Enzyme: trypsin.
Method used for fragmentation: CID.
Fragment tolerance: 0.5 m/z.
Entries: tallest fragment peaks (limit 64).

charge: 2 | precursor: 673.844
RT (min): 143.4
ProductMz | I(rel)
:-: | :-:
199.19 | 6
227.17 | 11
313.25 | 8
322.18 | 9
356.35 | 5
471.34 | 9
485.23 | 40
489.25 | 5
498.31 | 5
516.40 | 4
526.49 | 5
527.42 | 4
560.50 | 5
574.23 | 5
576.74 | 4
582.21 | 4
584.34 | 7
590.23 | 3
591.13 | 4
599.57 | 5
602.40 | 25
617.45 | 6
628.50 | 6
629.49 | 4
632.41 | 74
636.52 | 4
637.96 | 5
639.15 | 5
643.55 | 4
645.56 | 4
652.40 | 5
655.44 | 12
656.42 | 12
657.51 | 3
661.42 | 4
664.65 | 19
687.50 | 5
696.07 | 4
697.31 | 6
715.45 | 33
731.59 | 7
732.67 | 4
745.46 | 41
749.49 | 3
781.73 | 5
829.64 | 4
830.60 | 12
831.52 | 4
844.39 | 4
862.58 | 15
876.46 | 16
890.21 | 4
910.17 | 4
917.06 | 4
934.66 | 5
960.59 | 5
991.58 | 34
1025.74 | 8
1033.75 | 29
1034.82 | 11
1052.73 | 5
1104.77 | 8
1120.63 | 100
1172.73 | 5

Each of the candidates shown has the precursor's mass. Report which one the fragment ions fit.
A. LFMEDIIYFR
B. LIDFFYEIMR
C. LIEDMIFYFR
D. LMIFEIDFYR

Candidate C. b and y ions matched in the spectrum: 9 for A, 8 for B, 17 for C and 4 for D.

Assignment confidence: 99%
Assignments: a2 199.19 | b2 227.17 | y2 322.18 | b3 356.35 | b4 471.34 | y3 485.23 | b5-H2O 584.34 | b5 602.40 | y9++ 617.45 | y4 632.41 | a6 687.50 | b6 715.45 | y5 745.46 | b7 862.58 | y6 876.46 | y7 991.58 | b8 1025.74 | y8 1120.63 | b9 1172.73